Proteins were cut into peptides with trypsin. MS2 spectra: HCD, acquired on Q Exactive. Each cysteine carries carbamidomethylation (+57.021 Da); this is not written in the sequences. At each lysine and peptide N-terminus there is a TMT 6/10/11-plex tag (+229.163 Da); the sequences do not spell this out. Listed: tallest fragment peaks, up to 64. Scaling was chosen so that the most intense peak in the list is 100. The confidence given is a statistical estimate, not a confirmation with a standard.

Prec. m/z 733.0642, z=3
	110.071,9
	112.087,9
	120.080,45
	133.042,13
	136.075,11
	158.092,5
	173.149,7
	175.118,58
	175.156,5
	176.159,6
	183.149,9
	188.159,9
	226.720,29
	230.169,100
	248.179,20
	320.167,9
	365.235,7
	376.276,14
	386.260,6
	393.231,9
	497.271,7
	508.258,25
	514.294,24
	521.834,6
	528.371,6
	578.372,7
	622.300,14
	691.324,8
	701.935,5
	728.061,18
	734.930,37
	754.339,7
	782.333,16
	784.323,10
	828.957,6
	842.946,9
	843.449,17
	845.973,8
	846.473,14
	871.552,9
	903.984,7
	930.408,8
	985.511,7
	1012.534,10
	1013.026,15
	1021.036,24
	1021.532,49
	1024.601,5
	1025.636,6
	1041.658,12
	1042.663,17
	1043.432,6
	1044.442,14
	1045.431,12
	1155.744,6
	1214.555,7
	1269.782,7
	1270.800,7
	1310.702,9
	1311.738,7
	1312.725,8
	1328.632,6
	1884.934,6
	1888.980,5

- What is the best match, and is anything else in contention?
  1. YDNCFNLGIKPIER - 0.99

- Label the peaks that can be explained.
  R-NH3 immonium (112.087); F immonium (120.080); C(cam) immonium (133.042); Y immonium (136.075); y1-NH3 (158.092); y1 (175.118); cleaved tag (230.169); a1 (365.235); b1 (393.231); y4-NH3 (497.271); b2 (508.258); y4 (514.294); internal GIK (528.371); b3 (622.300); a4 (754.339); b4 (782.333); y5 (871.552); y7 (1041.658); b6 (1043.432)

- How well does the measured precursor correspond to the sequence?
  The error is -2.7 ppm relative to the theoretical m/z of 733.0662.

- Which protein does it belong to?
  Alpha-galactosidase 3 (AGAL3, Q8VXZ7), residues 192 to 205; it is shared, with other genes numbering 3.

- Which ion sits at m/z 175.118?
  m/z 175.118 represents y1, namely the last residue (R), charge 1+.

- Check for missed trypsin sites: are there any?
  Missed cleavages: none.